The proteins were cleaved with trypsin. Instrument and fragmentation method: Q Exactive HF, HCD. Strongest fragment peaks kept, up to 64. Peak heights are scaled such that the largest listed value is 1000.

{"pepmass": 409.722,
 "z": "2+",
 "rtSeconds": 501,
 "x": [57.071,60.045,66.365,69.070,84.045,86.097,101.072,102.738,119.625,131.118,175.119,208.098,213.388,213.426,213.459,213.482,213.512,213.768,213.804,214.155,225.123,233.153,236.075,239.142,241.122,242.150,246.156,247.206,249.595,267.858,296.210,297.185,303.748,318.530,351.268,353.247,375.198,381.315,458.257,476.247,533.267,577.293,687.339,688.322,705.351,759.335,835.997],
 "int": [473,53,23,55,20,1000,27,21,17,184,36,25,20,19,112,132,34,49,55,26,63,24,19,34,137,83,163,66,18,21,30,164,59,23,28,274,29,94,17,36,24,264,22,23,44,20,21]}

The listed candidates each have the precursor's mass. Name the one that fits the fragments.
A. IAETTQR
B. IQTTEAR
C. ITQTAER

B = IQTTEAR. Matched b and y ions by option: 2 for A, 7 for B and 4 for C.

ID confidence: 0.99
Peaks accounted for: imm E-H2O at 84.045 | imm L/I at 86.097 | imm Q at 101.072 | y1 at 175.119 | a2 at 214.155 | b2-NH3 at 225.123 | b2 at 242.150 | y2 at 246.156 | y3 at 375.198 | y4 at 476.247 | y5 at 577.293 | y6-H2O at 687.339 | y6-NH3 at 688.322 | y6 at 705.351